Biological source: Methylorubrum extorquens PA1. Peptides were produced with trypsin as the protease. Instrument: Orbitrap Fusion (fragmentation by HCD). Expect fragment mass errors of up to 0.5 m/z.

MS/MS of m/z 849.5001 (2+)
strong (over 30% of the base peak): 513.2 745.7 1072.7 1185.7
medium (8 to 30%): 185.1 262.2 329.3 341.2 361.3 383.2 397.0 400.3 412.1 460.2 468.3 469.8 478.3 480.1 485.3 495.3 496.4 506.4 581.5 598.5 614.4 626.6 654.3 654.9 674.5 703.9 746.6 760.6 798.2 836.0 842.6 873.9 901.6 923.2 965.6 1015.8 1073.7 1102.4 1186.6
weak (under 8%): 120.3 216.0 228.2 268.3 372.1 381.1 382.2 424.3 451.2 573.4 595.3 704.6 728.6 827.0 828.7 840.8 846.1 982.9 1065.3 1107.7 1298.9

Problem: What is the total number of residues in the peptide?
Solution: Length: 17 residues.

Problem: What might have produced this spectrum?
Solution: ALTNLIGNGVATIVVSR
P(correct): 0.99
Close rivals: none

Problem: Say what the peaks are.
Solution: b2 = 185.1, y2 = 262.2, b3-H2O = 268.3, y3 = 361.3, b4-H2O = 382.2, b4-NH3 = 383.2, b4 = 400.3, y9 2+ = 451.2, y4 = 460.2, a5 = 485.3, b5-H2O = 495.3, b5-NH3 = 496.4, b5 = 513.2, y5 = 573.4, a6 = 598.5, b6 = 626.6, y6 = 674.5, y7-NH3 = 728.6, y7 = 745.7, y7 13C = 746.6, y9 = 901.6, y10 = 1015.8, y11 = 1072.7, y11 13C = 1073.7, b12-H2O = 1107.7, y12 = 1185.7, y12 13C = 1186.6, y13 = 1298.9